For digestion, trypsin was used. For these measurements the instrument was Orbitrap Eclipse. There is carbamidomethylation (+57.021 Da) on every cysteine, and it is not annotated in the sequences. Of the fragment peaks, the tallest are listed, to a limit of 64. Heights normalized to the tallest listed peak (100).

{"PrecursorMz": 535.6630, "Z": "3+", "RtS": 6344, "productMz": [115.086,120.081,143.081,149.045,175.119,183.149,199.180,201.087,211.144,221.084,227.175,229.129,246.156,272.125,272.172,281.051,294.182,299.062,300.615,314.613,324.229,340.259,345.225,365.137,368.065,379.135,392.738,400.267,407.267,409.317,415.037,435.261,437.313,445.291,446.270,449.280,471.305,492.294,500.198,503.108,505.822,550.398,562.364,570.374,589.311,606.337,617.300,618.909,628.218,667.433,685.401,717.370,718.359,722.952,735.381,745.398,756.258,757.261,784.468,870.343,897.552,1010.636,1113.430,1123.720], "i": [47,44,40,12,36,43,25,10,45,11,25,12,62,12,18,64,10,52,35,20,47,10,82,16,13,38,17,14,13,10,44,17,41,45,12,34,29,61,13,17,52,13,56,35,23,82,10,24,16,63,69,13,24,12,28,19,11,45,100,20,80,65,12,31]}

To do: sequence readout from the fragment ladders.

With a charge of 3+, the precursor at m/z 535.6630 amounts to 1603.967 Da as a neutral molecule.

y ions, from the C-terminus, starting at water plus a proton (19.018):
y1 175.119: +156.101 = R
y2 272.172: +97.053 = P
y3 400.267: +128.095 = K
y4 471.305: +71.038 = A
y5 570.374: +99.069 = V
y6 685.401: +115.027 = D
y7 784.468: +99.067 = V
y8 897.552: +113.084 = L/I
y9 1010.636: +113.084 = L/I
y10 1123.720: +113.084 = L/I
From: last y ion; to: whole peptide (MH+); difference: 481.25 = a gap, not read here

b fragments, read from the N-terminus, starting with one proton (1.007):
b2 143.081: +142.074 = possibly A + A
b3 272.125: +129.044 = E

The complement of y 1123.720 lies 210.14 from b 272.125: a gap (could be L/I + P, in either order)

Partial sequence: [142.074 Da]E[210.14 Da]LLLVDVAKPR. Any L could be I.

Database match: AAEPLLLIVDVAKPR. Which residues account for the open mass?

Gap 142.074 -> AA (142.074)
Gap 210.14 -> PL (210.137)
The whole peptide comes to 1603.966 Da, against 1603.967 measured.

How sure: very high
Peak labels: 175.12 is y1 | 272.17 is y2 | 400.27 is y3 | 471.31 is y4 | 570.37 is y5 | 685.40 is y6 | 784.47 is y7 | 392.74 is y7^2+ | 897.55 is y8 | 449.28 is y8^2+ | 1010.64 is y9 | 505.82 is y9^2+ | 1123.72 is y10 | 562.36 is y10^2+ | 618.91 is y11^2+ | 667.43 is y12^2+ | 445.29 is y12^3+ | 143.08 is b2 | 272.13 is b3 | 722.95 is y13-H2O^2+ | 115.09 is a2 | 324.23 is int(PLL) | 340.26 is int(LLL) | 437.31 is int(PLLL) | 550.40 is int(PLLLI)